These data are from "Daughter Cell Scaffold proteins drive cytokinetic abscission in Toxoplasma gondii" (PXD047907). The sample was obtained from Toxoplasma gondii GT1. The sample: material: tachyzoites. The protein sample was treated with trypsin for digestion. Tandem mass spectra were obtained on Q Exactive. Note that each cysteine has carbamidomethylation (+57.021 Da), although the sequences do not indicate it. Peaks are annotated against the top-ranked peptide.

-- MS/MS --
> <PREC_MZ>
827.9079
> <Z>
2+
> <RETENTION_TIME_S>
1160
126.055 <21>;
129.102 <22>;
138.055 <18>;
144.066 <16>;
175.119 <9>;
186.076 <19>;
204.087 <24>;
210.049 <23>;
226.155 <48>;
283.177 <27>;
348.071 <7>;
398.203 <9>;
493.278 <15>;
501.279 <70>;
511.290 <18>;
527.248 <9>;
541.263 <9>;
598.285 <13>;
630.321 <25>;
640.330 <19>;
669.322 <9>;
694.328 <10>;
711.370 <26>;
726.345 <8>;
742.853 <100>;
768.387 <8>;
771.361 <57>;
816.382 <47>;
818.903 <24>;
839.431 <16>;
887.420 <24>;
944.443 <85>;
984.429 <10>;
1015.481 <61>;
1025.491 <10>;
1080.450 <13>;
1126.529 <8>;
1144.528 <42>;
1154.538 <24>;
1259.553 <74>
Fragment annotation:
175.119 y1
501.279 y5
630.321 y6
816.382 y8
887.420 y9
944.443 y10
1015.481 y11
1144.528 y12
1259.553 y13
694.328 y14++
742.853 y15++
771.361 y16++
511.290 b5
640.330 b6
711.370 b7
768.387 b8
839.431 b9
1025.491 b11
1154.538 b12
493.278 b5-H2O
818.903 parent-H2O++
226.155 internal-PK
283.177 internal-GPK
398.203 internal-GPKD
541.263 internal-PKDEA
598.285 internal-PKDEAG
Best candidate: IGPKDEAGAGEEPATGR
Confidence: 0.99
Other possibilities: nothing close
Mods: none
Matched intensity: 81%
Bond coverage: 12 of 16
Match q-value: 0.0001
From protein: glycine--tRNA ligase (TGGT1_256990, S7UYX0)
Taxon: Toxoplasma gondii
Observed mass: 1653.801 Da